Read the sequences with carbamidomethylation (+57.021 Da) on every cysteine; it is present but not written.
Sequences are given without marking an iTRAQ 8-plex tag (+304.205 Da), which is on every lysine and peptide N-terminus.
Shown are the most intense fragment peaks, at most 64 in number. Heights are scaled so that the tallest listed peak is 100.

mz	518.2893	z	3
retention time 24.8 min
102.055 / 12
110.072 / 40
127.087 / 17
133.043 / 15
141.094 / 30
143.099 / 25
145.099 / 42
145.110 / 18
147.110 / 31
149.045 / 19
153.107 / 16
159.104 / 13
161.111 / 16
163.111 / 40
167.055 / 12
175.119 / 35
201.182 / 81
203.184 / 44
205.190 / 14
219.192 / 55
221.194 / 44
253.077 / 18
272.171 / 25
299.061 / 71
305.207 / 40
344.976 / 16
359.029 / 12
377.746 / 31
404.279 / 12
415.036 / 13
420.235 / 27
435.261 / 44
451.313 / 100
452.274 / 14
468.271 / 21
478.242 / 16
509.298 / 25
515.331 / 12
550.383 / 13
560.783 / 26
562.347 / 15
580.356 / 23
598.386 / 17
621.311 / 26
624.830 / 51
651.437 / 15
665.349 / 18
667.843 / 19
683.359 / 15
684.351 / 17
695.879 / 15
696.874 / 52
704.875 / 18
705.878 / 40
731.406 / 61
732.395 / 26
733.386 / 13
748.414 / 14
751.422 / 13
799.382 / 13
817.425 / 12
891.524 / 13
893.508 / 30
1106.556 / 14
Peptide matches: {"YSEDRFK": "98%"}
Chemical formula: C56[13C]14H109N17[15N]2O20; Calculated mass: 1551.8507 Da; Mass error: -3.0 ppm; Share of listed intensity explained: 16%; Cleavages seen: 5 of 6; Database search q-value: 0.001
Peak identities:
102.055 / 12 "Imm-E"
110.072 / 40 "unknown"
127.087 / 17 "unknown"
133.043 / 15 "unknown"
141.094 / 30 "unknown"
143.099 / 25 "unknown"
145.099 / 42 "unknown"
145.110 / 18 "unknown"
147.110 / 31 "unknown"
149.045 / 19 "unknown"
153.107 / 16 "unknown"
159.104 / 13 "unknown"
161.111 / 16 "unknown"
163.111 / 40 "unknown"
167.055 / 12 "unknown"
175.119 / 35 "unknown"
201.182 / 81 "unknown"
203.184 / 44 "unknown"
205.190 / 14 "unknown"
219.192 / 55 "unknown"
221.194 / 44 "unknown"
253.077 / 18 "unknown"
272.171 / 25 "unknown"
299.061 / 71 "unknown"
305.207 / 40 "unknown"
344.976 / 16 "unknown"
359.029 / 12 "unknown"
377.746 / 31 "y3²⁺"
404.279 / 12 "unknown"
415.036 / 13 "unknown"
420.235 / 27 "unknown"
435.261 / 44 "y4²⁺"
451.313 / 100 "y1"
452.274 / 14 "unknown"
468.271 / 21 "b1"
478.242 / 16 "b5²⁺"
509.298 / 25 "unknown"
515.331 / 12 "unknown"
550.383 / 13 "unknown"
560.783 / 26 "unknown"
562.347 / 15 "unknown"
580.356 / 23 "unknown"
598.386 / 17 "y2"
621.311 / 26 "unknown"
624.830 / 51 "unknown"
651.437 / 15 "unknown"
665.349 / 18 "unknown"
667.843 / 19 "unknown"
683.359 / 15 "unknown"
684.351 / 17 "b3"
695.879 / 15 "unknown"
696.874 / 52 "unknown"
704.875 / 18 "unknown"
705.878 / 40 "unknown"
731.406 / 61 "unknown"
732.395 / 26 "unknown"
733.386 / 13 "unknown"
748.414 / 14 "unknown"
751.422 / 13 "unknown"
799.382 / 13 "b4"
817.425 / 12 "unknown"
891.524 / 13 "unknown"
893.508 / 30 "unknown"
1106.556 / 14 "unknown"

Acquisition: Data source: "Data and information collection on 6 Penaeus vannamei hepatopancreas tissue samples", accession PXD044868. Sample species: Penaeus vannamei. Sample conditions: material: hepatopancreas; treatment: white spot syndrome virus infection; time: 12 h post infection. The enzyme used for digestion was trypsin. Measured on Q Exactive HF.